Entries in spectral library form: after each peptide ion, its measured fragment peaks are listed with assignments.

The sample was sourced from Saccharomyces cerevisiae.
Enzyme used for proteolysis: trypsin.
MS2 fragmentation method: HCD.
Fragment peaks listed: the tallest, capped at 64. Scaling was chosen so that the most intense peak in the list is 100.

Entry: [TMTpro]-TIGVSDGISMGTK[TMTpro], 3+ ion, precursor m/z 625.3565
<pre>
{120.080, 3}
{136.075, 3}
{143.081, 10}
{143.117, 5}
{149.527, 2}
{149.532, 4}
{149.537, 3}
{178.396, 9}
{191.084, 11} internal-SM-CO
{201.123, 3} internal-IS
{203.066, 5} internal-SD
{219.079, 5} internal-SM
{230.170, 8}
{233.180, 3}
{240.134, 6} internal-GIS-H2O
{258.144, 5} internal-GIS
{260.087, 12} internal-SDG
{288.687, 4}
{296.192, 13} y3-H2O++
{305.214, 8} intact tag
{309.155, 2}
{321.209, 4}
{327.166, 4}
{338.221, 11}
{355.161, 4}
{361.712, 3} y4-H2O++
{373.171, 2} internal-SDGI
{381.737, 6}
{388.288, 5}
{405.228, 3} y5-H2O++
{406.262, 16} b1
{430.246, 3}
{451.320, 46} y1
{458.756, 6}
{467.761, 5}
{501.335, 3} b2-H2O
{519.346, 17} b2
{534.357, 3} y2-H2O
{538.352, 5}
{552.367, 26} y2
{558.815, 4}
{567.819, 7}
{576.367, 54} b3
{591.378, 25} y3-H2O
{595.373, 3}
{609.389, 79} y3
{647.441, 10} a4
{675.436, 53} b4
{722.419, 6} y4-H2O
{734.472, 3} a5
{740.429, 18} y4
{744.458, 3} b5-H2O
{762.467, 17} b5
{779.494, 2}
{809.450, 15} y5-H2O
{827.461, 35} y5
{877.494, 29} b6
{916.505, 4} b7-H2O
{933.520, 3}
{934.516, 100} b7
{1019.605, 7} a8
{1047.600, 12} b8
{1116.621, 20} b9-H2O
{1134.631, 5} b9
</pre>
Confidence: 99%

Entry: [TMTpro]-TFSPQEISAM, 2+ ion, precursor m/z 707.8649
<pre>
{110.071, 6}
{115.086, 8}
{120.081, 23} immonium F
{136.076, 4}
{149.515, 4}
{149.524, 4}
{149.529, 11}
{149.534, 12}
{149.539, 7}
{149.543, 4}
{149.548, 4}
{150.058, 14} y1
{155.162, 4}
{159.076, 7}
{159.091, 49}
{175.119, 4}
{178.394, 21}
{197.128, 4}
{221.095, 4} y2
{223.107, 5}
{226.118, 25}
{230.170, 11}
{233.179, 5}
{274.118, 5}
{305.214, 11} intact tag
{318.145, 6}
{323.226, 4}
{338.133, 5}
{355.161, 23} internal-PQE
{360.206, 7}
{377.724, 7}
{390.305, 4}
{406.262, 10} b1
{418.298, 12}
{424.235, 4}
{433.273, 5}
{451.320, 28}
{483.763, 4}
{497.762, 5}
{509.761, 4}
{547.341, 11}
{553.330, 24} b2
{598.388, 7}
{611.313, 4}
{612.366, 5} a3
{622.351, 18} b3-H2O
{637.399, 4}
{640.362, 100} b3
{648.391, 7}
{705.409, 12}
{764.463, 5}
{819.453, 35}
{837.477, 6} a5
{865.472, 25} b5
{867.450, 7}
{938.524, 6}
{966.521, 21} a6
{994.514, 30} b6
{1025.557, 6}
{1035.541, 36}
{1053.552, 21}
{1107.602, 4} b7
{1253.741, 7}
{1259.768, 5}
</pre>
Confidence: 99%

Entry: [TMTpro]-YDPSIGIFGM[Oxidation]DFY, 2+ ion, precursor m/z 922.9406
<pre>
{112.305, 4}
{119.954, 3}
{120.081, 25} immonium F
{122.769, 3}
{135.982, 3}
{143.447, 3}
{146.326, 3}
{152.060, 4}
{170.761, 4}
{174.218, 4}
{175.119, 6}
{178.397, 100}
{182.081, 5} y1
{188.037, 6}
{190.738, 5}
{195.717, 3}
{205.064, 8} internal-GM[Oxidation]
{212.021, 4}
{229.280, 4}
{230.169, 6}
{235.107, 12} internal-DF-CO
{256.093, 8}
{260.601, 4}
{263.069, 11} internal-M[Oxidation]D
{263.102, 7} internal-DF
{303.746, 4}
{305.214, 10} intact tag
{320.090, 20} internal-GM[Oxidation]D
{329.149, 4} y2
{431.735, 10}
{439.164, 6}
{451.320, 17}
{467.159, 23} internal-FGM[Oxidation]D
{468.278, 15} b1
{469.250, 6}
{545.344, 5}
{569.209, 5}
{582.302, 5}
{583.305, 86} b2
{586.233, 5}
{606.956, 5}
{644.819, 5}
{739.394, 6} a4
{739.469, 5}
{749.377, 10} b4-H2O
{767.389, 28} b4
{852.476, 15} a5
{862.460, 8} b5-H2O
{880.471, 17} b5
{937.494, 56} b6
{987.400, 6}
{1006.838, 5}
{1022.584, 7} a7
{1050.580, 24} b7
{1161.915, 5}
{1183.187, 5}
{1197.647, 10} b8
{1525.300, 5}
{1683.822, 6}
{1688.839, 7}
{1690.842, 6}
</pre>
Confidence: 99%

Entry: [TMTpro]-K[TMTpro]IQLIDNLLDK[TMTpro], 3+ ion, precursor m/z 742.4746
<pre>
{120.081, 12}
{136.075, 16}
{149.516, 10}
{149.521, 11}
{149.530, 24}
{149.535, 25}
{149.540, 11}
{149.549, 10}
{178.393, 30}
{178.400, 15}
{230.170, 38}
{232.176, 12}
{234.183, 14}
{305.214, 33} intact tag
{360.155, 21}
{369.262, 18} b1++
{388.289, 18}
{425.805, 13} b2++
{451.320, 100} y1
{489.834, 53} b3++
{532.378, 27}
{546.375, 50} b4++
{566.347, 63} y2
{582.400, 10}
{588.920, 11}
{602.916, 30} b5++
{660.431, 51} b6++
{660.933, 70} b6++ M+1
{679.431, 70} y3
{693.444, 9}
{703.456, 13}
{717.453, 41} b7++
{717.954, 89}
{737.136, 15}
{737.517, 11} b1
{760.498, 15}
{773.997, 13} b8++
{774.495, 52}
{792.515, 16} y4
{888.553, 11} y5-H2O
{906.557, 30} y5
{978.661, 15} b3
{1021.584, 30} y6
{1022.587, 42}
{1024.137, 10}
{1025.133, 10}
{1027.634, 12}
{1032.647, 44}
{1035.644, 32}
{1036.147, 95}
{1049.713, 12}
{1135.672, 14}
{1161.717, 10}
{1248.757, 14}
{1278.787, 10}
{1320.856, 14}
{1376.816, 12}
{1899.140, 13}
{1902.142, 20}
{1904.130, 11}
{1906.125, 12}
{1908.128, 21}
{1915.166, 14}
{1916.167, 35}
</pre>
Confidence: 99%